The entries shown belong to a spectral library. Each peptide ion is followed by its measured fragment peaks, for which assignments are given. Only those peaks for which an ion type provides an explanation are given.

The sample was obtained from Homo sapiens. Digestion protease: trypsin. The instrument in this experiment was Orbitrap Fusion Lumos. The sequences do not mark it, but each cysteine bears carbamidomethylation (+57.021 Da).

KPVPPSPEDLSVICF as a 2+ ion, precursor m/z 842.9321
pic 166.086 / 7 <y1>
pic 226.155 / 5 <b2>
pic 246.127 / 5 <internal IC-CO>
pic 274.121 / 26 <internal IC>
pic 282.144 / 7 <internal PPS>
pic 307.213 / 8 <b3-H2O>
pic 308.106 / 25 <y2-H2O>
pic 325.222 / 25 <b3>
pic 326.116 / 100 <y2>
pic 342.130 / 10 <internal PED>
pic 439.203 / 9 <y3>
pic 530.789 / 9 <b10²⁺>
pic 565.297 / 11 <b11-H2O²⁺>
pic 574.304 / 10 <b11²⁺>
pic 606.359 / 7 <b6>
pic 614.833 / 9 <b12-H2O²⁺>
pic 615.335 / 9 <b12-H2O²⁺ M+1>
pic 623.839 / 9 <b12²⁺>
pic 832.454 / 5 <b8>
pic 947.485 / 14 <b9>
pic 1060.566 / 7 <b10>
pic 1129.589 / 29 <b11-H2O>
pic 1147.596 / 28 <b11>
pic 1218.671 / 18 <a12>
pic 1228.656 / 11 <b12-H2O>
pic 1246.664 / 80 <b12>
pic 1331.751 / 12 <a13>
pic 1341.750 / 6 <b13-H2O>
pic 1359.750 / 57 <b13>
Certainty: 0.99

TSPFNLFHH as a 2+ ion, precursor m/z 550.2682
pic 110.071 / 38 <immonium H>
pic 120.080 / 60 <immonium F>
pic 156.076 / 53 <y1>
pic 161.091 / 41 <a2>
pic 189.086 / 29 <b2>
pic 275.125 / 16 <y2-H2O>
pic 293.135 / 20 <y2>
pic 359.172 / 17 <internal PFN>
pic 440.206 / 24 <y3>
pic 456.229 / 100 <y7²⁺>
pic 553.288 / 18 <y4>
pic 667.330 / 64 <y5>
pic 814.398 / 53 <y6>
pic 911.449 / 69 <y7>
Certainty: 0.99

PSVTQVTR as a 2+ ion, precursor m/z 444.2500
pic 157.097 / 25 <a2>
pic 167.081 / 19 <b2-H2O>
pic 175.118 / 40 <y1>
pic 185.091 / 28 <b2>
pic 266.149 / 10 <b3-H2O>
pic 276.165 / 6 <y2>
pic 503.294 / 16 <y4>
pic 604.342 / 60 <y5>
pic 612.325 / 7 <b6>
pic 703.409 / 51 <y6>
pic 772.429 / 9 <y7-H2O>
pic 790.442 / 100 <y7>
Certainty: 0.99